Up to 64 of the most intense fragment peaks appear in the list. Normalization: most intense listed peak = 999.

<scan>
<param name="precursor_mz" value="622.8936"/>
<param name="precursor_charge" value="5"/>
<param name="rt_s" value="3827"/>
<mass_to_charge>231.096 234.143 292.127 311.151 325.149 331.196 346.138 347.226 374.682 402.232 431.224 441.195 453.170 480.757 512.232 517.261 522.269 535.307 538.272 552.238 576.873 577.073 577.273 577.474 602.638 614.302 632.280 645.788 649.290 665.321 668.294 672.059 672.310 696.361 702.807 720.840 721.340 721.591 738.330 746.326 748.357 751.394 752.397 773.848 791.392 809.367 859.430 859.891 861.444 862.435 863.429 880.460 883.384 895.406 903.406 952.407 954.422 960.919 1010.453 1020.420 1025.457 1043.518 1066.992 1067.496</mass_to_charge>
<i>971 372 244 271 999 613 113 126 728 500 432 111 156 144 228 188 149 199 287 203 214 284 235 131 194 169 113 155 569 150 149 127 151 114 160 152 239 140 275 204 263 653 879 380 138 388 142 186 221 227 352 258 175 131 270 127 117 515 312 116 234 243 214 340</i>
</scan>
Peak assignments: y2 = 234.14, y3 = 331.20, y4 = 402.23, y5 = 517.26, y6 = 632.28, y7 = 746.33, y8 = 883.38, y9 = 954.42, y10 = 1025.46, y12^2 = 645.79, y13^2 = 702.81, y14^2 = 738.33, y15^2 = 773.85, y16^2 = 809.37, y17^2 = 859.89, y18^2 = 903.41, y19^2 = 960.92, y20^2 = 1010.45, y21^2 = 1066.99, y26^3 = 895.41, y28^5 = 576.87, b2 = 231.10, y19-NH3^2 = 952.41, internal EPVD = 441.20, internal DEAH = 453.17, internal PVDEA = 512.23, internal PVDEAH = 649.29, y28^5+i = 577.07, y28^5+2i = 577.27, y28^5+3i = 577.47, y21^2+i = 1067.50
Leading candidate: TEPVDEAHVLVDSTAAANHQAAHNDDAPSK
ID confidence: confident
Other candidates: none
Molecular formula: C129H200N40O50
Theoretical neutral mass: 3109.4337 Da
Share of listed intensity explained: 50%
Cleavages seen: 21 of 29
Protein match: Kinectin 1 (KTN1, A0A671USX8)
Protein positions: 280-309
Organism: Sparus aurata
Measured neutral mass: 3109.432 Da
Order not shown by the fragments: T1-E2, P3-V4, D5-V9, H19-Q20, S29-K30

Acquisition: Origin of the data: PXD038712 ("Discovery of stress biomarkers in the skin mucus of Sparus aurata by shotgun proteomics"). The analysed material came from Sparus aurata. Sample conditions: material: skin mucus; treatment: hypoxia. The digestion used trypsin. Spectra were acquired on Q Exactive.